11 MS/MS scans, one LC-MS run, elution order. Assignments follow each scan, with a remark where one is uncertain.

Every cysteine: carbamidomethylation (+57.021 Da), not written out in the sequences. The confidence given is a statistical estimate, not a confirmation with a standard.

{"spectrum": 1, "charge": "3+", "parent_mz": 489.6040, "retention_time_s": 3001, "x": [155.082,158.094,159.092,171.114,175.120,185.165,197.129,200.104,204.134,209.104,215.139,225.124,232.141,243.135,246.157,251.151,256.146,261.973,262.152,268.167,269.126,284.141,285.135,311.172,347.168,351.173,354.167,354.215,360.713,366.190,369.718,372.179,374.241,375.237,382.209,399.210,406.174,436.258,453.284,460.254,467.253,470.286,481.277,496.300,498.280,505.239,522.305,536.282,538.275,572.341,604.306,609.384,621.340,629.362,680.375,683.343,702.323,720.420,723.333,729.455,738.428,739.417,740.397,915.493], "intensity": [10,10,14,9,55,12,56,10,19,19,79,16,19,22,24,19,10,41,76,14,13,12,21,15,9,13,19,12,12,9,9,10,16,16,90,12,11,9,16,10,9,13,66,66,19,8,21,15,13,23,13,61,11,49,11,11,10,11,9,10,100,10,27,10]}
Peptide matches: {"[Delta:H(2)C(2)]-LGANVASAQGPTGLGK": "very likely"}
Assigned peaks: 204.134 [y2 +GK] | 374.241 [y4 +GL] | 572.341 [y6 +PT] | 629.362 [y7 +G] | 915.493 [y10 +SAQ] | 197.129 [b2 +[Delta:H(2)C(2)]-LG] | 268.167 [b3 +A] | 382.209 [b4 +N] | 481.277 [b5 +V] | 739.417 [y8-H2O] | 740.397 [y8-NH3] | 621.340 [b7-H2O] | 354.215 [a4] | 453.284 [a5]

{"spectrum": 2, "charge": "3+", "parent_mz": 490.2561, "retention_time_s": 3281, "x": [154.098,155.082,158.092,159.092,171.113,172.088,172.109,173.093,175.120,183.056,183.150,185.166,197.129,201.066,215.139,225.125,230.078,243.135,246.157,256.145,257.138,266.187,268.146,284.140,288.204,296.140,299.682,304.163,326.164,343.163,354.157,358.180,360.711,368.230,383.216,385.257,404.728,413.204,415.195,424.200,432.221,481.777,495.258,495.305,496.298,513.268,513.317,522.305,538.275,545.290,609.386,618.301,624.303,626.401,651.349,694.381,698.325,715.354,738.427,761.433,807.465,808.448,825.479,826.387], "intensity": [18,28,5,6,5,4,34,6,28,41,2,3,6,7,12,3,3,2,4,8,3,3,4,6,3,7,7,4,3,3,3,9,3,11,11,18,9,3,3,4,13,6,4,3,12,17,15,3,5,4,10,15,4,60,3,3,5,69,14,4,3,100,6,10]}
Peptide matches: {"[Acetyl]-LKNDIQPWQER": "very likely"}
Assigned peaks: 175.120 [y1 +R] | 304.163 [y2 +E] | 432.221 [y3 +Q] | 618.301 [y4 +W] | 715.354 [y5 +P] | 358.180 [y5 2+] | 513.268 [b4] | 257.138 [b4 2+] | 158.092 [y1-NH3] | 415.195 [y3-NH3] | 698.325 [y5-NH3] | 826.387 [y6-NH3] | 413.204 [y6-H2O 2+] | 266.187 [b2-H2O] | 495.258 [b4-H2O] | 343.163 [internal-NDI] | 159.092 [immonium W]

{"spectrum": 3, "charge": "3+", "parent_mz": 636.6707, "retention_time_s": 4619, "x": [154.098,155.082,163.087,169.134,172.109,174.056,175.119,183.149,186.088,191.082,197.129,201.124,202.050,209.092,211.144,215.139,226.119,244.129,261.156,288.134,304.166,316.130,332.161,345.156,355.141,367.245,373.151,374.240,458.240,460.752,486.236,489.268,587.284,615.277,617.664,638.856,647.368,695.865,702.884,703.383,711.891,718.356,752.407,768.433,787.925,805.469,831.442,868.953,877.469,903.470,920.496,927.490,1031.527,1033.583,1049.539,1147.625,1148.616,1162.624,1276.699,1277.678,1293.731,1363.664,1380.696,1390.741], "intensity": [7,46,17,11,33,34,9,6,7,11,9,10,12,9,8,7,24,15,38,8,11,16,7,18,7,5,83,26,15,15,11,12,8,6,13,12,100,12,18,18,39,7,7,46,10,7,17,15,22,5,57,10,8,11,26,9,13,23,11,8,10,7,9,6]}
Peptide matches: {"GPW[Dioxidation]LEPLRGPNGLDLNK": "very likely"}
Assigned peaks: 261.156 [y2 +NK] | 374.240 [y3 +L] | 489.268 [y4 +D] | 927.490 [y9] | 1293.731 [y12 +PLR] | 647.368 [y12 2+] | 711.891 [y13 2+ +E] | 768.433 [y14 2+ +L] | 877.469 [y15 2+ +W[Dioxidation]] | 617.664 [y16 3+ +P] | 155.082 [b2 +GP] | 373.151 [b3 +W[Dioxidation]] | 486.236 [b4 +L] | 615.277 [b5 +E] | 244.129 [y2-NH3] | 1276.699 [y12-NH3] | 638.856 [y12-NH3 2+] | 702.884 [y13-H2O 2+] | 703.383 [y13-NH3 2+] | 868.953 [y15-NH3 2+] | 355.141 [b3-H2O] | 345.156 [a3] | 458.240 [a4] | 587.284 [a5] | 183.149 [internal-PL-CO] | 211.144 [internal-PL] | 288.134 [internal-PW[Dioxidation]-CO] | 304.166 [internal-W[Dioxidation]L-CO] | 316.130 [internal-PW[Dioxidation]] | 332.161 [internal-W[Dioxidation]L] | 367.245 [internal-PLR]

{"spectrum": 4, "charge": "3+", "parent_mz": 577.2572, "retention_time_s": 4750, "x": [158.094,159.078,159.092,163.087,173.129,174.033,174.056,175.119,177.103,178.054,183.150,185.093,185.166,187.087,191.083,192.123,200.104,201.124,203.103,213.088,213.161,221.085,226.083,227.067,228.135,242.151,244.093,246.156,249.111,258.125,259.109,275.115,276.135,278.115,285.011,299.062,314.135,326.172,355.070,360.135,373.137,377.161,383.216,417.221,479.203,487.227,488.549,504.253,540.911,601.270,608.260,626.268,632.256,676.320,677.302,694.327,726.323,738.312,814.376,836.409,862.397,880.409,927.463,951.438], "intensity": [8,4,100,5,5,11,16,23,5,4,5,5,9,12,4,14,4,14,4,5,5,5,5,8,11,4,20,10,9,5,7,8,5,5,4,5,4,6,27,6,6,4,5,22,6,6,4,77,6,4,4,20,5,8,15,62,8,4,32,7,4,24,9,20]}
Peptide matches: {"DQETTGFAWW[Trp->Kynurenin]SGNAR": "very likely"}
Assigned peaks: 175.119 [y1 +R] | 246.156 [y2 +A] | 417.221 [y4 +GN] | 504.253 [y5 +S] | 694.327 [y6 +W[Trp->Kynurenin]] | 880.409 [y7 +W] | 951.438 [y8 +A] | 244.093 [b2 +DQ] | 373.137 [b3 +E] | 632.256 [b6 +TTG] | 158.094 [y1-NH3] | 487.227 [y5-NH3] | 676.320 [y6-H2O] | 677.302 [y6-NH3] | 862.397 [y7-H2O] | 226.083 [b2-H2O] | 227.067 [b2-NH3] | 159.078 [internal-TG] | 185.093 [internal-TT-H2O] | 203.103 [internal-TT] | 258.125 [internal-AW] | 276.135 [internal-GFA] | 278.115 [internal-W[Trp->Kynurenin]S] | 377.161 [internal-WW[Trp->Kynurenin]] | 159.092 [immonium W]

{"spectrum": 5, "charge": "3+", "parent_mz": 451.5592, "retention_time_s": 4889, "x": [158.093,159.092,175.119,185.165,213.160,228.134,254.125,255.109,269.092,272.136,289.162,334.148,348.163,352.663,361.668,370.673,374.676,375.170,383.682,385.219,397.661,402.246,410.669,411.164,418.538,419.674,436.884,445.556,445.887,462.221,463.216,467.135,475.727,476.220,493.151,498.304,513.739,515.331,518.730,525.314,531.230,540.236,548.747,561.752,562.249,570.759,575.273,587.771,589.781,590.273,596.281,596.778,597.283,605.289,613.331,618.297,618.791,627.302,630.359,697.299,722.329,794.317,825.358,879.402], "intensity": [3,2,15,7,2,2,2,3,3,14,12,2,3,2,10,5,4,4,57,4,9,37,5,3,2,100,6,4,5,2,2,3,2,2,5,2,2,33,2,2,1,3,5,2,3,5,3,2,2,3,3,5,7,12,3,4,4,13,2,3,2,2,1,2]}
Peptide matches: {"VLNTWADIINR plus a calcium ion in place of two protons (+37.947 Da), site not determined": "very likely"}
Assigned peaks: 175.119 [y1 +R] | 289.162 [y2 +N] | 402.246 [y3 +I] | 515.331 [y4 +I] | 463.216 [y7 2+ +WAD[Cation:Ca]] | 513.739 [y8 2+ +T] | 570.759 [y9 2+ +N] | 627.302 [y10 2+ +L] | 418.538 [y10 3+] | 213.160 [b2 +VL] | 158.093 [y1-NH3] | 272.136 [y2-NH3] | 385.219 [y3-NH3] | 498.304 [y4-NH3] | 561.752 [y9-H2O 2+] | 562.249 [y9-NH3 2+] | 618.297 [y10-H2O 2+] | 618.791 [y10-NH3 2+] | 185.165 [a2] | 445.556 [prec-H2O 3+] | 445.887 [prec-NH3 3+] | 159.092 [immonium W]

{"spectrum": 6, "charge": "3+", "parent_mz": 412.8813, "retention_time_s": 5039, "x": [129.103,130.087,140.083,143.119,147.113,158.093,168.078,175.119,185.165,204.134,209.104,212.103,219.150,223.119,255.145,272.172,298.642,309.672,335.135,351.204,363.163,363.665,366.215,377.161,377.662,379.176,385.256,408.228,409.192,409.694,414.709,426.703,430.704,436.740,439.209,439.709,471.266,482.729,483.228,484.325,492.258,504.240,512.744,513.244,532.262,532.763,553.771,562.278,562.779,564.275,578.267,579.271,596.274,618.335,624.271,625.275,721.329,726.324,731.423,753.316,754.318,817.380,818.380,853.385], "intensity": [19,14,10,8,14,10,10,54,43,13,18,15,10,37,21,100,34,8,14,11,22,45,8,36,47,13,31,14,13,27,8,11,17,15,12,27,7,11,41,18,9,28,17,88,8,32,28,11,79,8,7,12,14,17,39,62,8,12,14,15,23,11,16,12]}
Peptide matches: {"LVFPEEVLPR and a calcium ion in place of two protons (+37.947 Da), position not fixed by the fragments": "very likely"}
Assigned peaks: 175.119 [y1 +R] | 272.172 [y2 +P] | 385.256 [y3 +L] | 484.325 [y4 +V] | 439.209 [y7 2+ +PE[Cation:Ca]E] | 512.744 [y8 2+ +F] | 562.278 [y9 2+ +V] | 624.271 [b5] | 753.316 [b6 +E] | 158.093 [y1-NH3] | 255.145 [y2-NH3] | 185.165 [a2] | 596.274 [a5]

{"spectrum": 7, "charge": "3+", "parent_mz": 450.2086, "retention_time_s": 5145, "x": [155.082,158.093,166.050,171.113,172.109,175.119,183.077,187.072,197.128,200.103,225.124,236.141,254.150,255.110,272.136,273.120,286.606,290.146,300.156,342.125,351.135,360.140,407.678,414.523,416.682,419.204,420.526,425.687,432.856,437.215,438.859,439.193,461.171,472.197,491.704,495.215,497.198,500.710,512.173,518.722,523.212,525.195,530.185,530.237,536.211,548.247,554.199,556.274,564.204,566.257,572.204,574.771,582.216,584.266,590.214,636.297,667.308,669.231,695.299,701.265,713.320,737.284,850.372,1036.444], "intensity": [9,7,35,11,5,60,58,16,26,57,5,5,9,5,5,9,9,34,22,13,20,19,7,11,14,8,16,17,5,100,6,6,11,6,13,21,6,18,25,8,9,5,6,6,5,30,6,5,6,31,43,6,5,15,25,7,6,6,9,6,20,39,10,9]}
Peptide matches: {"AQLGEIFEFDR plus an aluminium ion in place of three protons (+23.958 Da), site not determined": "very likely"}
Assigned peaks: 175.119 [y1 +R] | 290.146 [y2 +D] | 437.215 [y3 +F] | 590.214 [y4 +E[Cation:Al]] | 737.284 [y5 +F] | 850.372 [y6 +I] | 425.687 [y6 2+] | 1036.444 [y8 +GE] | 518.722 [y8 2+] | 200.103 [b2 +AQ] | 158.093 [y1-NH3] | 272.136 [y2-H2O] | 273.120 [y2-NH3] | 419.204 [y3-H2O] | 572.204 [y4-H2O] | 286.606 [y4-H2O 2+] | 360.140 [y5-H2O 2+] | 416.682 [y6-H2O 2+] | 566.257 [y9-H2O 2+] | 183.077 [b2-NH3] | 172.109 [a2] | 171.113 [internal-LG] | 187.072 [internal-GE] | 300.156 [internal-LGE]

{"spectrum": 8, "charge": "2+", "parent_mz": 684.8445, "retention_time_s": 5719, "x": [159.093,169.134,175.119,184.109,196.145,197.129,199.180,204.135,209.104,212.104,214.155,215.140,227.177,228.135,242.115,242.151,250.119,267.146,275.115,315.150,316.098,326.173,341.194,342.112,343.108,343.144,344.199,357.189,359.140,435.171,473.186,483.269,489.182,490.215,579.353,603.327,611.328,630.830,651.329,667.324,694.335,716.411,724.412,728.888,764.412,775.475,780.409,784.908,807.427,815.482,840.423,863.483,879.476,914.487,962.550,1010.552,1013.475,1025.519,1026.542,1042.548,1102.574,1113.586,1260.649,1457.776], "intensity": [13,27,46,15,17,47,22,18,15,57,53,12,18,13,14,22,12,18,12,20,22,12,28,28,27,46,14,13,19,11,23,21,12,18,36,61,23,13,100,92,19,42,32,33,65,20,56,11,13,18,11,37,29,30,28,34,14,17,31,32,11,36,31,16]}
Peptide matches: {"[Delta:H(2)C(2)]-QGM[Oxidation]FVLPFMTR": "likely", "[Delta:H(2)C(2)]-QGMFVLPFM[Oxidation]TR": "long shot"}
Localization is not certain.
Assigned peaks (best match): 175.119 [y1 +R] | 651.329 [y5] | 764.412 [y6 +L] | 863.483 [y7 +V] | 1010.552 [y8 +F] | 212.104 [b2 +[Delta:H(2)C(2)]-QG] | 359.140 [b3 +M[Oxidation]] | 342.112 [b3-NH3] | 489.182 [b4-NH3] | 184.109 [a2]

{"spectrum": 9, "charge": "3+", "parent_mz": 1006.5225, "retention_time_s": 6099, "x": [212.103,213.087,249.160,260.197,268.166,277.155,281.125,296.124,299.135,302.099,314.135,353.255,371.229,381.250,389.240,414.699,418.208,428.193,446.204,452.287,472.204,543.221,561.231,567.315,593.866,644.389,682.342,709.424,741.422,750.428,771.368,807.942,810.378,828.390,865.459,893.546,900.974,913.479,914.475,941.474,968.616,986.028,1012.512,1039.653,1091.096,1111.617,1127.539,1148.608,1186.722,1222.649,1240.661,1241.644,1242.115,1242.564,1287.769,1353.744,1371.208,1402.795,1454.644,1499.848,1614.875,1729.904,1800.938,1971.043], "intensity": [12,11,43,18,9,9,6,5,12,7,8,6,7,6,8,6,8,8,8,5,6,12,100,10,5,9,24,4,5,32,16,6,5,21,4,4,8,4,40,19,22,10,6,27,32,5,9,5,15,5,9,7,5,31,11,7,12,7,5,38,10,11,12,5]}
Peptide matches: {"LYPGGSFDPLGLADDPDTFAE[Dehydrated]LKVKEIK": "likely", "LYPGGSFDPLGLADDPDTFAELKVKE[Dehydrated]IK": "long shot"}
Localization is not certain.
Assigned peaks (best match): 260.197 [y2 +IK] | 389.240 [y3 +E] | 968.616 [y8] | 1039.653 [y9 +A] | 1186.722 [y10 +F] | 593.866 [y10 2+] | 1287.769 [y11 +T] | 644.389 [y11 2+] | 1402.795 [y12 +D] | 1499.848 [y13 +P] | 750.428 [y13 2+] | 1614.875 [y14 +D] | 807.942 [y14 2+] | 1729.904 [y15 +D] | 865.459 [y15 2+] | 1800.938 [y16 +A] | 900.974 [y16 2+] | 1971.043 [y18 +GL] | 986.028 [y18 2+] | 1091.096 [y20 2+ +PL] | 1148.608 [y21 2+ +D] | 1371.208 [y26 2+] | 914.475 [y26 3+] | 277.155 [b2 +LY] | 371.229 [y3-H2O] | 741.422 [y13-H2O 2+] | 1242.115 [b24-H2O 2+] | 249.160 [a2] | 212.103 [internal-PGG] | 213.087 [internal-DP] | 268.166 [internal-PLG] | 296.124 [internal-PDT-H2O] | 299.135 [internal-PGGS] | 302.099 [internal-ADD] | 314.135 [internal-PDT] | 381.250 [internal-PLGL] | 446.204 [internal-PGGSF] | 452.287 [internal-E[Dehydrated]LKV] | 561.231 [internal-PGGSFD] | 567.315 [internal-PLGLAD]

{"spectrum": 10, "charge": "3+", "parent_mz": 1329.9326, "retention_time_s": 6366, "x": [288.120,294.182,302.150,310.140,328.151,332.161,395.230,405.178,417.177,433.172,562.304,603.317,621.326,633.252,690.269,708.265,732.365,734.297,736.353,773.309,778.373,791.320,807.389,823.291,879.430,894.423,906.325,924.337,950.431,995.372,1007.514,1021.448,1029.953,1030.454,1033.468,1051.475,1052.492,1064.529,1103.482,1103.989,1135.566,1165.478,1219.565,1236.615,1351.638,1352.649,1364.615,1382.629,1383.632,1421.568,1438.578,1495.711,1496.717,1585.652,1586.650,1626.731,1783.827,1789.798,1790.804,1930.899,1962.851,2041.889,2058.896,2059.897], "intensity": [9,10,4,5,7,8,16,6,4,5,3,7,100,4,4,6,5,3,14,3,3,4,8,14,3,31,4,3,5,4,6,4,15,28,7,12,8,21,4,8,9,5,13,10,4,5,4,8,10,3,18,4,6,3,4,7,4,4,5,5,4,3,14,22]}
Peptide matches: {"FLGPFSEGDTPAYLTGEFPGDYGW[Dioxidation]DTAGLSADPETFK": "very likely"}
Assigned peaks: 294.182 [y2 +FK] | 395.230 [y3 +T] | 621.326 [y5 +PE] | 736.353 [y6 +D] | 807.389 [y7 +A] | 894.423 [y8 +S] | 1007.514 [y9 +L] | 1064.529 [y10 +G] | 1135.566 [y11 +A] | 1236.615 [y12 +T] | 1351.638 [y13 +D] | 1626.731 [y15 +GW[Dioxidation]] | 1789.798 [y16 +Y] | 2058.896 [y19 +PGD] | 1029.953 [y19 2+] | 1103.482 [y20 2+ +F] | 562.304 [b5] | 778.373 [b7 +SE] | 950.431 [b9 +GD] | 1051.475 [b10 +T] | 1219.565 [b12 +PA] | 1382.629 [b13 +Y] | 1495.711 [b14 +L] | 603.317 [y5-H2O] | 1021.448 [y19-NH3 2+] | 1033.468 [b10-H2O] | 1364.615 [b13-H2O] | 288.120 [internal-TGE] | 302.150 [internal-GPF] | 310.140 [internal-PET-H2O] | 328.151 [internal-PET] | 332.161 [internal-PFS] | 417.177 [internal-FPGD] | 433.172 [internal-PGDY] | 633.252 [internal-PFSEGD] | 708.265 [internal-PGDYGW[Dioxidation]] | 1030.454 [y19 2+ M+1] | 1103.989 [y20 2+ M+1] | 1352.649 [y13 M+1] | 1383.632 [b13 M+1] | 1496.717 [b14 M+1] | 1790.804 [y16 M+1] | 2059.897 [y19 M+1]

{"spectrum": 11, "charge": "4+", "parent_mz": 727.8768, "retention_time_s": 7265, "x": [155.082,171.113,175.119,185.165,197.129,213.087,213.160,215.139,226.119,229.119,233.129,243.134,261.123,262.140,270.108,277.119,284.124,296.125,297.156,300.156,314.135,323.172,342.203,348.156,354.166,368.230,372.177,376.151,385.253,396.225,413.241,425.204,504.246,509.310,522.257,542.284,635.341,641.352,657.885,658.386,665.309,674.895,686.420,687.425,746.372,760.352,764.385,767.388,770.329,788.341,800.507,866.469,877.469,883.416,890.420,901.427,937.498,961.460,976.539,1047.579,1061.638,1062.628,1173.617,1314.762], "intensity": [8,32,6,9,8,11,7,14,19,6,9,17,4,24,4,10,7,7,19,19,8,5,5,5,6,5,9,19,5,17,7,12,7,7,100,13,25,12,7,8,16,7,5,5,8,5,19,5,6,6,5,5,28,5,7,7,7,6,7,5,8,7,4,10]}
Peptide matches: {"AVEIEVPQAVLPDTVFEAVIELPYDK plus an aluminium ion in place of three protons (+23.958 Da), site not determined": "very likely"}
Assigned peaks: 262.140 [y2 +DK] | 425.204 [y3 +Y] | 522.257 [y4 +P] | 635.341 [y5 +L] | 764.385 [y6 +E] | 877.469 [y7 +I] | 976.539 [y8 +V] | 1047.579 [y9 +A] | 171.113 [b2 +AV] | 300.156 [b3 +E] | 413.241 [b4 +I] | 665.309 [b6 +E[Cation:Al]V] | 890.420 [b8 +PQ] | 961.460 [b9 +A] | 1173.617 [b11 +VL] | 504.246 [y4-H2O] | 746.372 [y6-H2O] | 185.165 [internal-VL-CO] | 197.129 [internal-VP] | 213.087 [internal-PD] | 213.160 [internal-VL] | 215.139 [internal-EI-CO] | 226.119 [internal-PQ] | 229.119 [internal-VE] | 233.129 [internal-PY-CO] | 243.134 [internal-EI] | 261.123 [internal-PY] | 277.119 [internal-FE] | 296.125 [internal-PDT-H2O] | 297.156 [internal-PQA] | 314.135 [internal-PDT] | 342.203 [internal-VEI] | 348.156 [internal-FEA] | 376.151 [internal-PYD] | 396.225 [internal-VPQA] | 509.310 [internal-PQAVL]

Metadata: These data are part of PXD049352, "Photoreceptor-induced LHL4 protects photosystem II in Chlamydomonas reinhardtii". Species of origin: Chlamydomonas reinhardtii. Proteins were subjected to digestion with trypsin. Data were collected on Orbitrap Exploris 480.